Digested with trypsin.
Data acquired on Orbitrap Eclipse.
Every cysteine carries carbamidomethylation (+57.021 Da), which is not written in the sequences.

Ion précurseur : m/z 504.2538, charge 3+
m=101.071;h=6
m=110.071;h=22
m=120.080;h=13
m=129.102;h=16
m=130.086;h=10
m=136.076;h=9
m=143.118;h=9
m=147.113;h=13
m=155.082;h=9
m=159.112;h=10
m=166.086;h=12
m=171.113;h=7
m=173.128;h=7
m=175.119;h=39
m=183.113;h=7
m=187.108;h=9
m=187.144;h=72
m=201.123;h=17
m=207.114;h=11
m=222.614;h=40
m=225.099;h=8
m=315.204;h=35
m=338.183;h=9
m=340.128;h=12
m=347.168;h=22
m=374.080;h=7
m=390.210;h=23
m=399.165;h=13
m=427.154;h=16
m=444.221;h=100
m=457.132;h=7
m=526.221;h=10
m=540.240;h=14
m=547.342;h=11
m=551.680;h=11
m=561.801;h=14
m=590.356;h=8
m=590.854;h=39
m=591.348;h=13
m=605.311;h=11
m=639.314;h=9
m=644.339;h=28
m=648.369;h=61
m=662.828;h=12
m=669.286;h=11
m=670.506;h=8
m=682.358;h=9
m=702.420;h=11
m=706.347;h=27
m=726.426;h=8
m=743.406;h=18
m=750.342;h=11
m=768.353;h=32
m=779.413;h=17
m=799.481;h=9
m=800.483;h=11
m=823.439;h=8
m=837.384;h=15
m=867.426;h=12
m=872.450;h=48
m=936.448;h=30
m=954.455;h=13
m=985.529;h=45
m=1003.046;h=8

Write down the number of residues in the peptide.
14 residues long.

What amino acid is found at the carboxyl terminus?
Arginine, symbol R.

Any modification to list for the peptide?
No modifications to list.

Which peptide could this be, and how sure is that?
- VSDSHIEVSLPGDR - 99%

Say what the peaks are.
immonium H (110.071), internal PG (155.082), a2 (159.112), internal SL-28 (173.128), y1 (175.119), internal SL-18 (183.113), b2 (187.108), internal SL (201.123), y4(2+) (222.614), internal SH (225.099), internal SHI (338.183), internal DSH (340.128), y3 (347.168), y4 (444.221), b5 (526.221), y10(2+) (561.801), y11(2+) (605.311), b6 (639.314), y6 (644.339), y12(2+) (662.828), y13(2+) (706.347), y7 (743.406), b7-18 (750.342), b7 (768.353), b8 (867.426), y8 (872.450), b9-18 (936.448), b9 (954.455), y9 (985.529)

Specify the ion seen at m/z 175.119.
m/z 175.119 represents y1, namely the last residue (R), charge 1+.